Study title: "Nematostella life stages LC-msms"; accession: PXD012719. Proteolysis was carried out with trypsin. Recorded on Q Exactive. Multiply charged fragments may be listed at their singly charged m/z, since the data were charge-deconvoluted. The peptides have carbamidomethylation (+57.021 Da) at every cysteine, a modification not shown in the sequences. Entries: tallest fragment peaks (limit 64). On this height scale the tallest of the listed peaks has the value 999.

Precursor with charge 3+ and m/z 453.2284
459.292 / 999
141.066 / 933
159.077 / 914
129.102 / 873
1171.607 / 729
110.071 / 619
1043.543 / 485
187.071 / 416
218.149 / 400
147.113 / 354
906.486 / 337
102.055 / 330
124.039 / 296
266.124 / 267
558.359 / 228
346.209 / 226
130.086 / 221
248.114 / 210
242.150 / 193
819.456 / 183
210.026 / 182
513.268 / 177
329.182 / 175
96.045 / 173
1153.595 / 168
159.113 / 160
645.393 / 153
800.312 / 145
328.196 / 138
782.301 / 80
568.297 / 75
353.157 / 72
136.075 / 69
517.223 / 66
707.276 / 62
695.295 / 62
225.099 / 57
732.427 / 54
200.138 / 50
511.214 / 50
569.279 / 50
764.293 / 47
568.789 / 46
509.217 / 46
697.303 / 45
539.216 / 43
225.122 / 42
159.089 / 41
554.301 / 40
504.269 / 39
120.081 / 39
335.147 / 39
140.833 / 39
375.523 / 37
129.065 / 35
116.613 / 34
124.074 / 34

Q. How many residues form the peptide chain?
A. 14 residues in total.

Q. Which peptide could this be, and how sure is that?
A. GEGAHSSSSVLQAK
Probability: 0.99

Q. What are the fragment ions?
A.
m/z 459.29: y4
m/z 159.08: a2
m/z 129.10: y1-H2O
m/z 1171.61: y12
m/z 110.07: immonium H
m/z 1043.54: y10
m/z 187.07: b2
m/z 218.15: y2
m/z 147.11: y1
m/z 906.49: y9
m/z 102.06: immonium E
m/z 266.12: int GAH
m/z 558.36: y5
m/z 346.21: y3
m/z 130.09: y1-NH3
m/z 242.15: int LQ
m/z 819.46: y8
m/z 513.27: y10-H2O²⁺
m/z 329.18: y3-NH3
m/z 1153.60: y12-H2O
m/z 645.39: y6
m/z 800.31: b9
m/z 328.20: y3-H2O
m/z 782.30: b9-H2O
m/z 353.16: int GAHS
m/z 225.10: int HS
m/z 732.43: y7
m/z 200.14: y2-H2O
m/z 539.22: b6
m/z 129.07: int GA